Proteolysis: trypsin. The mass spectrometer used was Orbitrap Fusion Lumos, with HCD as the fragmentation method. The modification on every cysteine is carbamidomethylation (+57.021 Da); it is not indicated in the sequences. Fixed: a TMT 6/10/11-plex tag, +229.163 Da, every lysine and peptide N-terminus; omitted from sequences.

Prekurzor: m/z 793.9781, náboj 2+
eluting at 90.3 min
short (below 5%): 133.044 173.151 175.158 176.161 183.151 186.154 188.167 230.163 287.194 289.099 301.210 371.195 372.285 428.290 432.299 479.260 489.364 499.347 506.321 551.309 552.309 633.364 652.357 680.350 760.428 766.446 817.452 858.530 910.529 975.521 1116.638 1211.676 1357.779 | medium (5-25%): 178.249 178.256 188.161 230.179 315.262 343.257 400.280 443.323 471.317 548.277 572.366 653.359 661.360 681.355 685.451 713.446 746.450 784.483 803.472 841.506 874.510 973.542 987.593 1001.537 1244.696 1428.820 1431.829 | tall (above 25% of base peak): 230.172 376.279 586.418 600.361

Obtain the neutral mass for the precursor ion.
The calculation (m/z − 1.00728) × 2 returns 1585.942 Da.

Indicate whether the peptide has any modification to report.
No, none to report.

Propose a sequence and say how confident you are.
LGAELAGCPLK, confident

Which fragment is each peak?
133.044 (immonium C(cam)) | 230.172 (whole tag) | 289.099 (int AGC) | 315.262 (a1+) | 343.257 (b1+) | 371.195 (int GAEL) | 372.285 (a2+) | 376.279 (y1+) | 400.280 (b2+) | 443.323 (a3+) | 471.317 (b3+) | 489.364 (y2+) | 572.366 (a4+) | 586.418 (y3+) | 600.361 (b4+) | 685.451 (a5+) | 713.446 (b5+) | 746.450 (y4+) | 784.483 (b6+) | 803.472 (y5+) | 841.506 (b7+) | 874.510 (y6+) | 973.542 (a8+) | 987.593 (y7+) | 1001.537 (b8+) | 1116.638 (y8+) | 1211.676 (b10+) | 1244.696 (y10+)

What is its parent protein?
Polyprenyl synthetase (Dhaf_3364, B8G2N2), residues 170 to 180.